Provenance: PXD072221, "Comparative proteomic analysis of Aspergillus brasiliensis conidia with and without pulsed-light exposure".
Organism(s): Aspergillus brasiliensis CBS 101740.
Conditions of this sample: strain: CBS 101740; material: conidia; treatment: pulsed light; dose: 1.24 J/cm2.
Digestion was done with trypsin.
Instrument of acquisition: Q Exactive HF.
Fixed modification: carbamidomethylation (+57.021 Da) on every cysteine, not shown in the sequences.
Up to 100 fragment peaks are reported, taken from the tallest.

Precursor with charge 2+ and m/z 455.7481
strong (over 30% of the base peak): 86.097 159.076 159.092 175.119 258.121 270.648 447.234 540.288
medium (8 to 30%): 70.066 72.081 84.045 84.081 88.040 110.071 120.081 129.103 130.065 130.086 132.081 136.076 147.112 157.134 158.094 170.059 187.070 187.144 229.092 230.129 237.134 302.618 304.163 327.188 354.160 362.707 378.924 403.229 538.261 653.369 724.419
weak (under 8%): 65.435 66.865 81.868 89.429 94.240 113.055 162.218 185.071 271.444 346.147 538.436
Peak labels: y1 +R 175.119, y2 +E 304.163, y3 +V 403.229, y4 +H 540.288, y4++ 270.648, y5 +I 653.369, y5++ 327.188, y6 +A 724.419, y6++ 362.707, b2 +WA 258.121, y1-NH3 158.094, a2 230.129, prec-NH3++ 447.234, int. HV 237.134, Imm-V 72.081, Imm-E-H2O 84.045, Imm-L/I 86.097, Imm-H 110.071, Imm-W 159.092
Leading candidate: WAIHVER [99%]
Formula: C42H63N13O10
Error: -0.5 ppm
Cleavages seen: 6 of 6
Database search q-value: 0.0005
Protein: Uncharacterized protein (ASPBRDRAFT_37390, A0A1L9V2Y9)
Protein positions: 22-28
Neutral mass: 909.482 Da
Order not fixed by the main ion series: none